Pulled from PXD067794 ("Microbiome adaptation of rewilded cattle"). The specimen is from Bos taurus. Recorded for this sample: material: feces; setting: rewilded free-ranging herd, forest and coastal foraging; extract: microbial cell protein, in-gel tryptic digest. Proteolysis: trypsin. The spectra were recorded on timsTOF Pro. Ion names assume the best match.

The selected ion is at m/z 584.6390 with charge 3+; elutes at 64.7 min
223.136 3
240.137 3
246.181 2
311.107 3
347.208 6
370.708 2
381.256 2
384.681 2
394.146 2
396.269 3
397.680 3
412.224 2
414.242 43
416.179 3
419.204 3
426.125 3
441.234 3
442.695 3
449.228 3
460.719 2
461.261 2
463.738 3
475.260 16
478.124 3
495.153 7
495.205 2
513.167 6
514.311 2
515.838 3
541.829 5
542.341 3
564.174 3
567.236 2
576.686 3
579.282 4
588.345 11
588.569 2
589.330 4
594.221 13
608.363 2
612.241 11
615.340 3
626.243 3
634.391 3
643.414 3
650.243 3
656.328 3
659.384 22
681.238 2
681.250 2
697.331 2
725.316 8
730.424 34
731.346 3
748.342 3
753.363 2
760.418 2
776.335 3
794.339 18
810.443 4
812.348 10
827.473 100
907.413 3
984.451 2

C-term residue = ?
R, that is, arginine.

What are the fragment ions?
ion	m/z
y8	827.473
y8++	414.242
y7	730.424
y6	659.384
b7-H2O	794.339
y4	475.260
b5-H2O	594.221
y5	588.345
b5	612.241
b7	812.348
b6	725.316
b4-H2O	495.153
y3	347.208
b4	513.167
y8-NH3	810.443
b2	311.107
b8-H2O	907.413
b3	426.125

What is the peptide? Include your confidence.
M(ox)YDSVLSLPAALQATR
Certainty: very strong

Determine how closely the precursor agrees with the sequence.
Expected m/z 584.6381; deviation +1.6 ppm.